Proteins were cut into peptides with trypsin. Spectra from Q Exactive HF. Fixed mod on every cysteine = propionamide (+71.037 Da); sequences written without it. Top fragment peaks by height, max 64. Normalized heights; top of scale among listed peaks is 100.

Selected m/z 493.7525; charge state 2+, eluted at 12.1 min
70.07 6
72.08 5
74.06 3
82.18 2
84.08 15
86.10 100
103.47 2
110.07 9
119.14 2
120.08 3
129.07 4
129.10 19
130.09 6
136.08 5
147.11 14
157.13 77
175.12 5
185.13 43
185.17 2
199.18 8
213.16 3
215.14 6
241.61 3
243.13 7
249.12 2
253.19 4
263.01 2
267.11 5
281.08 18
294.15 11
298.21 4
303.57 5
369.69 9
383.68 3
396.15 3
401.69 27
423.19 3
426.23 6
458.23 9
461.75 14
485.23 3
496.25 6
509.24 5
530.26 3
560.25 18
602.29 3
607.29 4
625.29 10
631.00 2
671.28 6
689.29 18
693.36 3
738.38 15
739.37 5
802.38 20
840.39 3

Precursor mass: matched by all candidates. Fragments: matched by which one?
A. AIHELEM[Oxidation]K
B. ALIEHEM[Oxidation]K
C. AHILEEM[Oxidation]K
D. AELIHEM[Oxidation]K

Choice B (ALIEHEM[Oxidation]K).

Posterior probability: 0.99
Peaks accounted for: {"147.11": "y1", "294.15": "y2", "423.19": "y3", "560.25": "y4", "689.29": "y5", "802.38": "y6", "401.69": "y6^2", "458.23": "y7^2", "185.13": "b2", "298.21": "b3", "693.36": "b6", "840.39": "b7", "129.10": "y1-H2O", "130.09": "y1-NH3", "496.25": "y4-CH4SO", "625.29": "y5-CH4SO", "671.28": "y5-H2O", "738.38": "y6-CH4SO", "369.69": "y6-CH4SO^2", "426.23": "y7-CH4SO^2", "157.13": "a2", "461.75": "prec-CH4SO^2", "215.14": "int IE-CO", "243.13": "int IE", "267.11": "int EH", "396.15": "int EHE", "509.24": "int IEHE", "84.08": "Imm-K-NH3", "86.10": "Imm-L/I", "110.07": "Imm-H"}